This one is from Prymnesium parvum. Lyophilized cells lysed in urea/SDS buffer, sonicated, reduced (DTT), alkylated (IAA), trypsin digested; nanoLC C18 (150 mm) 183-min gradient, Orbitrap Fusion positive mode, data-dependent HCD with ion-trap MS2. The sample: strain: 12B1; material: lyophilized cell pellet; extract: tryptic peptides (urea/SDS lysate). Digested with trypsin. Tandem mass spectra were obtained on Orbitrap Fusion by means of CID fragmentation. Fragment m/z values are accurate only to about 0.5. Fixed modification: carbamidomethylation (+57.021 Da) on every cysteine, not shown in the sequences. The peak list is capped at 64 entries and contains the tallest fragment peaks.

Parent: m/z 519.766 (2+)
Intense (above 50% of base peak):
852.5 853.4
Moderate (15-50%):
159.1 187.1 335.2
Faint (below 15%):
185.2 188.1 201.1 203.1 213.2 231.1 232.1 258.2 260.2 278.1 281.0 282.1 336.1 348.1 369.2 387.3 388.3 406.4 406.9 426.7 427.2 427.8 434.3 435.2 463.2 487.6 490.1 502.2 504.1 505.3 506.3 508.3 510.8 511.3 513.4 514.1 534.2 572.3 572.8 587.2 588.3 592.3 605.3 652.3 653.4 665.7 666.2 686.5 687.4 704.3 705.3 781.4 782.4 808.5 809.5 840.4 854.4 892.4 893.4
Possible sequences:
1) SVAEFAVGMK [very strong]
Modified residues: none
Calculated monoisotopic mass: 1037.5216 Da
Intensity explained: 68%
Cleavages seen: 8 of 9
Organism: Prymnesium parvum
Order not fixed by the main ion series: S1-V2
Annotation: a2 at 159.1, b2 at 187.1, b3 at 258.2, y2-H2O at 260.2, y2 at 278.1, y3 at 335.2, b4-H2O at 369.2, b4 at 387.3, b4 M+1 at 388.3, y4 at 434.3, y4 M+1 at 435.2, y5 at 505.3, precursor-H2O^2 at 510.8, b5 at 534.2, b6-H2O at 587.2, b6 at 605.3, y6 at 652.3, b7 at 704.3, b7 M+1 at 705.3, y7 at 781.4, y7 M+1 at 782.4, y8 at 852.5, y8 M+1 at 853.4, b9 at 892.4